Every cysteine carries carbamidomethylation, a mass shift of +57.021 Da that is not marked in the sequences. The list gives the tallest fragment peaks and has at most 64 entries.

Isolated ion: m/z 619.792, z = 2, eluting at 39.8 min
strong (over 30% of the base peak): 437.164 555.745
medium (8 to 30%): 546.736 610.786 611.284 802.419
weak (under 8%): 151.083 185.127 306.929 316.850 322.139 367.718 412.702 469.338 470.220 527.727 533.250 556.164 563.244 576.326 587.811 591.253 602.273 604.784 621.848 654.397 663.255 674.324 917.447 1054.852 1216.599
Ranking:
- LADDPESWRK with a sodium ion in place of a proton (+21.982 Da); the site is not settled [0.90]
From protein: Pre-mRNA-splicing factor ATP-dependent RNA helicase-like protein cdc28 (cdc28, Q10752) | Protein positions: 221-230 | Observed mass: 1237.569 Da
Identified fragments: 576.326 y4, 802.419 y6, 917.447 y7, 527.727 y8++, 563.244 y9++, 185.127 b2, 322.139 b3, 437.164 b4, 663.255 b6, 546.736 b9++, 610.786 parent-H2O++, 611.284 parent-NH3++

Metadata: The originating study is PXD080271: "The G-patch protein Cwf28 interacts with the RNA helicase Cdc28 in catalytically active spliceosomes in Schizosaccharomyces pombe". Source species: Schizosaccharomyces pombe. Protease for the digest: trypsin. For these measurements the instrument was LTQ Orbitrap Elite and fragmentation was done by HCD.